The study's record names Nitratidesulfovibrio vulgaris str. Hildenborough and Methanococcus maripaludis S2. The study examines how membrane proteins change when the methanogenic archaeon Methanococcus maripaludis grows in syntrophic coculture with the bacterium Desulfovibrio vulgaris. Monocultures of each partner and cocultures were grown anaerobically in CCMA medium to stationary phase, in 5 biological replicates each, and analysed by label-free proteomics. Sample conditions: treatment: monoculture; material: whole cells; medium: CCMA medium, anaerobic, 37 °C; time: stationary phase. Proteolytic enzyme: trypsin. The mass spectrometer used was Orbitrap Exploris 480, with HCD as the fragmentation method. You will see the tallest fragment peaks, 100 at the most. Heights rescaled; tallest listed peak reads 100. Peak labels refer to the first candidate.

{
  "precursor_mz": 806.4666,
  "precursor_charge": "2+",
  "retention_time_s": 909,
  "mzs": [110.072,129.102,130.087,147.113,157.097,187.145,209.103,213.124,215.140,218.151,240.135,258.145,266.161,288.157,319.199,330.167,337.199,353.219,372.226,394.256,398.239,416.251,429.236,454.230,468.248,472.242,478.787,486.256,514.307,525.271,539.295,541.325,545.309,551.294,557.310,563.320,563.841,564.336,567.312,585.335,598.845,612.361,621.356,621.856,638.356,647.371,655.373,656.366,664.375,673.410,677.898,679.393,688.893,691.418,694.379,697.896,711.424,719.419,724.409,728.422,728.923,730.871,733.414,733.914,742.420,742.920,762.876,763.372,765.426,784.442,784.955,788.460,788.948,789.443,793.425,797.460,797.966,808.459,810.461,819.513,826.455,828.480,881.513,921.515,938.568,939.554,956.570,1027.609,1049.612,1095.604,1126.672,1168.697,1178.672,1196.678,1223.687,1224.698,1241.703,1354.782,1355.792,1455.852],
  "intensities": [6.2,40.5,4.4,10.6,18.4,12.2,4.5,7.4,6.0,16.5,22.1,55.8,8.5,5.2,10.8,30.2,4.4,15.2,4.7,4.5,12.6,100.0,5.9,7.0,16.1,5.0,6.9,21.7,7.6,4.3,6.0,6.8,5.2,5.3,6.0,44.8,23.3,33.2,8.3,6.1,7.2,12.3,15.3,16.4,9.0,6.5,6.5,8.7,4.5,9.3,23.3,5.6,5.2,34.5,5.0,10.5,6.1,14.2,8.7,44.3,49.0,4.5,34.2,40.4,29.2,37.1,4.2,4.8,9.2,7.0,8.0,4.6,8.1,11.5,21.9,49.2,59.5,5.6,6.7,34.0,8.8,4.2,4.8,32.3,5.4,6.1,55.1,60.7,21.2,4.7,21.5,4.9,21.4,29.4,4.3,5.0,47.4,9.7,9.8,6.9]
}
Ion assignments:
110.072	imm(H)
129.102	a2
130.087	y1-NH3
147.113	y1
157.097	b2
187.145	internal TI-CO
209.103	internal AH
215.140	internal TI
218.151	y2
240.135	b3-H2O
258.145	b3
266.161	internal HK
319.199	y3
330.167	internal TID
337.199	internal AHK
353.219	b4-H2O
394.256	internal HKK
398.239	y4-H2O
416.251	y4
429.236	internal VTID
468.248	b5-H2O
478.787	y8++
486.256	b5
514.307	y9++
541.325	internal HKKF
545.309	y5-H2O
563.320	y5
563.841	y10++
567.312	b6-H2O
598.845	b11++
621.356	y11++
621.856	y11++ isotope
638.356	b7-H2O
647.371	b12++
656.366	b7
673.410	y6-H2O
677.898	y12++
688.893	b13-H2O++
691.418	y6
697.896	b13++
719.419	y13-H2O++
724.409	b14-H2O++
728.422	y13++
728.923	y13++ isotope
733.414	b14++
733.914	b14++ isotope
765.426	a8
793.425	b8
797.460	parent-H2O++
797.966	parent-H2O++ isotope
819.513	y7
921.515	b9
938.568	y8-H2O
939.554	y8-NH3
956.570	y8
1027.609	y9
1049.612	b10
1126.672	y10
1178.672	b11-H2O
1196.678	b11
1223.687	y11-H2O
1224.698	y11-H2O isotope
1241.703	y11
1354.782	y12
1355.792	y12 isotope
1455.852	y13
Best match: GVTIDVAHKKFPTAK - firm
Formula: C74H122N20O20
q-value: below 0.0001